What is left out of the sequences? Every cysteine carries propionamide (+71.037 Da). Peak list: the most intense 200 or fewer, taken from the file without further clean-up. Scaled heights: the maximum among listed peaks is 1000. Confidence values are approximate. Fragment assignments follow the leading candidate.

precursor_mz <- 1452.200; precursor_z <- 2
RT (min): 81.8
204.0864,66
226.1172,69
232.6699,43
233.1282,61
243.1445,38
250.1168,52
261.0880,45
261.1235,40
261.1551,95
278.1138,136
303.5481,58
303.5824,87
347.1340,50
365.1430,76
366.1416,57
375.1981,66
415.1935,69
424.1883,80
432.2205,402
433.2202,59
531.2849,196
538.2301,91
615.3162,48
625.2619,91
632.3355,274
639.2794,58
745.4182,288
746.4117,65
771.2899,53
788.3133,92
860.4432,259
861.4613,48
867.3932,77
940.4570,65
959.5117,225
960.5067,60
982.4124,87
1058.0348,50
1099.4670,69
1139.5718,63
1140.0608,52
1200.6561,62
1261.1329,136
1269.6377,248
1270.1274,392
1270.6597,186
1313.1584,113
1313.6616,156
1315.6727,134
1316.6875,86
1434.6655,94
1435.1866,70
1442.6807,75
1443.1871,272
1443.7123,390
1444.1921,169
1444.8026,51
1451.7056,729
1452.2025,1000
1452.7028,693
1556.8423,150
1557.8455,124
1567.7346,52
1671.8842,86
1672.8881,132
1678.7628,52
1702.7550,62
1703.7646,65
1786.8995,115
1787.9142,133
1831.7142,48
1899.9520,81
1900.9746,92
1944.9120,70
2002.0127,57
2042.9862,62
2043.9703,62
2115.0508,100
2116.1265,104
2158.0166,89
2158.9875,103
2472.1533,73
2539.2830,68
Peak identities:
mz,ion
1452.20,p 2+ iso1
1451.71,p 2+
1452.70,p 2+ iso2
432.22,y4
745.42,y7
632.34,y6
1443.19,p-NH3 2+
860.44,y8
1269.64,y22 2+
959.51,y9
531.28,y5
1313.66,y23 2+ iso1
1556.84,y14
1261.13,y22-NH3 2+
278.11,b2
1315.67,y12
1787.91,y16 iso1
1672.89,y15 iso1
1557.85,y14 iso1
1786.90,y16
1313.16,y23 2+
2115.05,y19
261.16,y2
788.31,b6
538.23,int. PYYN
625.26,b5
2158.02,b18
1316.69,y12 iso1
1671.88,y15
424.19,int. PYY
365.14,b3
1442.68,p-H2O 2+
415.19,y4-NH3
1099.47,b9-NH3
375.20,y3
1703.76,b14 iso1
1139.57,y20 2+
1200.66,y11
2042.99,b17
1702.76,b14
233.13,int. PY-CO
960.51,y9 iso1
433.22,y4 iso1
639.28,int. PYYNT
771.29,b6-NH3
250.12,a2
1058.03,y19 2+
347.13,b3-H2O
615.32,y6-NH3
261.09,b2-NH3
261.12,int. PY
243.14,y2-H2O
Leading candidate: NYSPYYNTIDDLKDQIVDLTVGNNK isolated at M+1 (confidence 90%)
Formula: C128H196N32O45; Monoisotopic mass: 2901.4032 Da; Explained intensity: 73%; Backbone bonds with an ion: 17 of 24; Protein's organism: Homo sapiens; Precursor neutral mass: 2902.385 Da (M+1 peak); Residues whose order the peaks leave open: N1-Y2, P4-Y5, N7-I9, L12-K13, Q15-I16, N24-K25

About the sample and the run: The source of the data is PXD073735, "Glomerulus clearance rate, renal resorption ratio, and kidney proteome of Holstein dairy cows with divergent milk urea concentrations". Sample source (organism): Bos taurus. Sample details: strain: German Holstein; material: kidney cortex and medulla; medium: total mixed ration, 15% crude protein. Proteolytic enzyme: trypsin. Recorded on Q Exactive HF.